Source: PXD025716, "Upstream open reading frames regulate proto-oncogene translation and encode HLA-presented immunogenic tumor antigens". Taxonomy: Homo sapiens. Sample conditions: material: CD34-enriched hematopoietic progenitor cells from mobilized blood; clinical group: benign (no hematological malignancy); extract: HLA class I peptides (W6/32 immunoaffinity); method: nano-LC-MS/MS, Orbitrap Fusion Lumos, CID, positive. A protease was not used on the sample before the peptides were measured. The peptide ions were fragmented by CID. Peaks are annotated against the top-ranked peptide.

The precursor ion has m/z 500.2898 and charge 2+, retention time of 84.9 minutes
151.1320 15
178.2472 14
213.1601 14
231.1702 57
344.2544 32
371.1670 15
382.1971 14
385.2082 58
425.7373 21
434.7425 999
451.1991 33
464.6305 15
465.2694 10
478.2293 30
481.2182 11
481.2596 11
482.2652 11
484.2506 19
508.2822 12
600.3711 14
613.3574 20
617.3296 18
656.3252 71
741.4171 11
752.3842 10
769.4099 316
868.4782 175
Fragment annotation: 213.1601 [y2-H2O]; 231.1702 [y2]; 344.2544 [y3]; 385.2082 [b7²⁺]; 425.7373 [b8-H2O²⁺]; 434.7425 [b8²⁺]; 656.3252 [b6]; 741.4171 [a7]; 752.3842 [b7-NH3]; 769.4099 [b7]; 868.4782 [b8]
Candidate sequences: {"PSDVKELVL": "medium", "SHRFQLVI": "very low", "ELGDQLLVL": "very low"}
Precursor neutral mass: 998.565 Da